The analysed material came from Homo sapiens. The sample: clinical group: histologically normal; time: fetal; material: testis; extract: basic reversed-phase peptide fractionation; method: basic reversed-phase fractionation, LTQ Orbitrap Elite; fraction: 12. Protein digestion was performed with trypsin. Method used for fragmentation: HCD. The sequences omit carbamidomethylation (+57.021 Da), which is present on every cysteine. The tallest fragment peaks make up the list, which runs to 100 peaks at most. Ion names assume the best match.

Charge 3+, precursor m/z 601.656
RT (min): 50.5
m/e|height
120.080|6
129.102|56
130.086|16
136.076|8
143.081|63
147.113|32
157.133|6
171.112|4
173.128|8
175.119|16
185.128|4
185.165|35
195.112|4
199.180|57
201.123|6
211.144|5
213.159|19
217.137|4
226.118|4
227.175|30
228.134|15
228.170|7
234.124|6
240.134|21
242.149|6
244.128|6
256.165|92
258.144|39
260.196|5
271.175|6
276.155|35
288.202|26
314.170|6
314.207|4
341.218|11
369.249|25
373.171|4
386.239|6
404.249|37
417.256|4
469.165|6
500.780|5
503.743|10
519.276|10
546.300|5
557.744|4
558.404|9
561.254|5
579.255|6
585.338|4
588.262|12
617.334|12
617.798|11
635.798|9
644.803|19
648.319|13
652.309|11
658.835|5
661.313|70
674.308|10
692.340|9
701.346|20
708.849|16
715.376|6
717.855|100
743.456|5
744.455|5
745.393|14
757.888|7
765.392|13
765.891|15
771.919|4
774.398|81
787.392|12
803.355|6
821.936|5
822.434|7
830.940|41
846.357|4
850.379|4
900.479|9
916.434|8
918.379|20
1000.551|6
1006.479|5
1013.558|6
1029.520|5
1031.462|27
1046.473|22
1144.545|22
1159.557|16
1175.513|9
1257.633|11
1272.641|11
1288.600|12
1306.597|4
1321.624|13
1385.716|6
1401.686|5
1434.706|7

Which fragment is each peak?
147.113 is y(1) +K; 276.155 is y(2) +E; 404.249 is y(3) +K; 519.276 is y(4) +D; 648.319 is y(5) +E; 850.379 is y(7) +SD; 1006.479 is y(8) +R; 503.743 is y(8)²⁺; 561.254 is y(9)²⁺ +D; 617.798 is y(10)²⁺ +L; 1321.624 is y(11) +S; 661.313 is y(11)²⁺; 1434.706 is y(12) +L; 717.855 is y(12)²⁺; 774.398 is y(13)²⁺ +I; 830.940 is y(14)²⁺ +I; 143.081 is b(1) +(carb)-V; 256.165 is b(2) +I; 369.249 is b(3) +I; 129.102 is y(1)-H2O; 130.086 is y(1)-NH3; 258.144 is y(2)-H2O; 386.239 is y(3)-H2O; 373.171 is y(6)-H2O²⁺; 652.309 is y(11)-H2O²⁺; 708.849 is y(12)-H2O²⁺; 765.392 is y(13)-H2O²⁺; 765.891 is y(13)-NH3²⁺; 821.936 is y(14)-H2O²⁺; 822.434 is y(14)-NH3²⁺; 228.170 is a(2); 173.128 is internal LS-CO; 199.180 is internal II-CO; 201.123 is internal LS; 227.175 is internal II; 244.128 is internal DK; 314.207 is internal ILS

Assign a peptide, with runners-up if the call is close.
(carb)-VIILSLDRSDEDKEK
Certainty: very strong, 99%

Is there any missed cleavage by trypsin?
No cut occurred after R8 and K13, so the count is 2.

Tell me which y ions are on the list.
y1, y2, y3, y4, y5, y7, y8, y9, y10, y11, y12, y13 and y14.